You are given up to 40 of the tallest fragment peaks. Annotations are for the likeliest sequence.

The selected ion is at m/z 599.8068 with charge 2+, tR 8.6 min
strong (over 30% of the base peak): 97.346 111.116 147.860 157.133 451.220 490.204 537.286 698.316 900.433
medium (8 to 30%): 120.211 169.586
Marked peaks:
537.286	y4
900.433	y7 +PEH
157.133	a2
Rank 1: ALNPEHPHQR
Certainty: about even, 60%
Measured neutral mass: 1197.599 Da

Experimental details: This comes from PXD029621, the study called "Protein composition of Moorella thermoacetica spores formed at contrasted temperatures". Species sampled: Moorella thermoacetica ATCC 39073. The sample: strain: ATCC 39073; material: spores; treatment: sporulation at 55 °C; medium: meat liver agar; extract: total spore protein extract. Protease used: trypsin. Spectra were acquired by HCD fragmentation; the instrument was Exactive Plus.